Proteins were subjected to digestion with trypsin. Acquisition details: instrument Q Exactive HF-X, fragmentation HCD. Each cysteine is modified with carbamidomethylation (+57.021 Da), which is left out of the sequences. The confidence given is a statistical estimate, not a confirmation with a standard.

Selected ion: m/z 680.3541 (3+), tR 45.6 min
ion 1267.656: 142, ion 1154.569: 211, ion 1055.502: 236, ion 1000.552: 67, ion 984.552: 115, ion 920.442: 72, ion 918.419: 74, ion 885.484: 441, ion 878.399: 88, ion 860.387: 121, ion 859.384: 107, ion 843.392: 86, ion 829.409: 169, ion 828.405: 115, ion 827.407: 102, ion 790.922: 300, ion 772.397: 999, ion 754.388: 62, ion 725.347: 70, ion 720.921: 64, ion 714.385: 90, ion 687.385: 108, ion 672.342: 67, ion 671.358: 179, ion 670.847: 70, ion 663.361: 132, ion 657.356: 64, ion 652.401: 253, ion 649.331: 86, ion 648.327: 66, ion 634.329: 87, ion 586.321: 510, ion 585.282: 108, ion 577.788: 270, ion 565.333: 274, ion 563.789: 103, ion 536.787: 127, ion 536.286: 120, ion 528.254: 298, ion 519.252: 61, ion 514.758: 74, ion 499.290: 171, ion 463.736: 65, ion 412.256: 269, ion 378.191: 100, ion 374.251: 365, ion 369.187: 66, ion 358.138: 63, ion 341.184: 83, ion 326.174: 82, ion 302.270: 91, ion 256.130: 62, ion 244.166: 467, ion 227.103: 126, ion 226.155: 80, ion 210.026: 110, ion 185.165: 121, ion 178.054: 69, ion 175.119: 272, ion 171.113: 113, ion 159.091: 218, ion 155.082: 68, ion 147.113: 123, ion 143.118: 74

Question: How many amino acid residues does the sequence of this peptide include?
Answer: The peptide is 19 residues long.

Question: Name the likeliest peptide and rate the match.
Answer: KKVEGDDGPEVLWSSPAPK (prob. 0.95)

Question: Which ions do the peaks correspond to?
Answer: 586.321 is y6, 244.166 is y2, 885.484 is y8, 528.254 is b10++, 577.788 is b11++, 412.256 is y4, 1055.502 is b10, 159.091 is Imm-W, 1154.569 is b11, 499.290 is y5, 829.409 is b8, 1267.656 is b12, 227.103 is int PE, 147.113 is y1, 984.552 is y9, 378.191 is y7-NH3++, 634.329 is b12++, 326.174 is int PEV, 226.155 is y2-H2O, 155.082 is int GP, 463.736 is b9++, 657.356 is b6, 256.130 is int SPA, 519.252 is b10-H2O++

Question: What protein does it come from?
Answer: Uncharacterized protein (Esi_0017_0120, D7FML9), residues 326 to 344.

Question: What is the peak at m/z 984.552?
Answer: The ion observed at m/z 984.552 is y9. It represents the last 9 residues (VLWSSPAPK), charge 1+.